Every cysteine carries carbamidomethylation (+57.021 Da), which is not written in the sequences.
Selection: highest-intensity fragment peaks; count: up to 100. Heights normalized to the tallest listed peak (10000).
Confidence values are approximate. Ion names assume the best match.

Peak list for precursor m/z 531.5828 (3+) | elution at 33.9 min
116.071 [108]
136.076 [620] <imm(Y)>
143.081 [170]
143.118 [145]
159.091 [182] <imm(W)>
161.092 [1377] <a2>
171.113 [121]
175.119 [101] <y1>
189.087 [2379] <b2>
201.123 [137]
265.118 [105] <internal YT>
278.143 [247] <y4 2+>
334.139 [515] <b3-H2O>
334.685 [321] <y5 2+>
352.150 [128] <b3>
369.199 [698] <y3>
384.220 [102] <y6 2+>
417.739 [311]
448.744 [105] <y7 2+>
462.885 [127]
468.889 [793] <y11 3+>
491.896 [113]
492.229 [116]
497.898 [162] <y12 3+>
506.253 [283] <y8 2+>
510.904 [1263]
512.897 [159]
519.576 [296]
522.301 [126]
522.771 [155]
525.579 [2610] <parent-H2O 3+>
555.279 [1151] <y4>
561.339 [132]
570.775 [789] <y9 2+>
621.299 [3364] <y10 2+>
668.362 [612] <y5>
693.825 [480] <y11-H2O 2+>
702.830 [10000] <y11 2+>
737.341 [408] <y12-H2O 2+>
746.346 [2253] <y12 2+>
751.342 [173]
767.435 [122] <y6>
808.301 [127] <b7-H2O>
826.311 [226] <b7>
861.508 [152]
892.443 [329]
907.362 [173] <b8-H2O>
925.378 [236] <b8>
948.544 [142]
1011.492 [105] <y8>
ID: TSYTEDEVLWGHR (99%)
Elemental formula: C70H101N19O24
Backbone bonds with an ion: 11 of 12
Measured neutral mass: 1591.727 Da
Stretches of unproven order: G11-H12

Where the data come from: The sample: run type: standard. Dissociation method: HCD. The peptides are synthetic standards.